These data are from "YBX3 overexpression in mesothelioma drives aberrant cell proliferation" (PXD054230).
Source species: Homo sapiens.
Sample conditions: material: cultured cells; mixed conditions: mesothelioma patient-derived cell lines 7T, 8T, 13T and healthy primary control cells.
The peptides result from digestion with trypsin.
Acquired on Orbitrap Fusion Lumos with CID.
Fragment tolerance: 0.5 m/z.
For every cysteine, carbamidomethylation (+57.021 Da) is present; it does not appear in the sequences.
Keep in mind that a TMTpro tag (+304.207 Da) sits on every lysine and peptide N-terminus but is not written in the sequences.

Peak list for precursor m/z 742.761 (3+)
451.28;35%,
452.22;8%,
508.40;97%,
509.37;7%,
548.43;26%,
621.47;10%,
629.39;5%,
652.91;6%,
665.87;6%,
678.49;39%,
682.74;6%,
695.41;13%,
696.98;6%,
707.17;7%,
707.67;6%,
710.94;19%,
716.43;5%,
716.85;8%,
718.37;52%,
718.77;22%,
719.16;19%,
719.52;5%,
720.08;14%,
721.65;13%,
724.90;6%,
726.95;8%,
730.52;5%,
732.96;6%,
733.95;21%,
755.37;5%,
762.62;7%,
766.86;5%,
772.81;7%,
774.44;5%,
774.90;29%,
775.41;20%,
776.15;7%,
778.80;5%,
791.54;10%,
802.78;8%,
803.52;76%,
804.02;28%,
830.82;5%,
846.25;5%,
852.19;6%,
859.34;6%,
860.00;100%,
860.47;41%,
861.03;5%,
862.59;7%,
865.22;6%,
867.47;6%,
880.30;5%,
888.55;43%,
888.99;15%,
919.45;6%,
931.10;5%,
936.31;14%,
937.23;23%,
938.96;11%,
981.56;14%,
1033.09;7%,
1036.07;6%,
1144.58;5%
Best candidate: VYTAQNPSAQALGLGK
Estimated probability: 0.99
Monoisotopic mass: 2225.2665 Da
Share of listed intensity explained: 52%
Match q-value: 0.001
Protein match: Tissue-type plasminogen activator (PLAT, P00750)
Protein's organism: Homo sapiens
Marked peaks:
- 860.00: b14++
- 508.40: y2+
- 803.52: b13++
- 718.37: b11++
- 888.55: b15++
- 678.49: y4+
- 451.28: y1+
- 774.90: b12++
- 981.56: b6+
- 791.54: y5+
- 621.47: y3+
- 452.22: y1+ iso1
- 509.37: y2+ iso1
- 862.59: y6+
- 867.47: b5+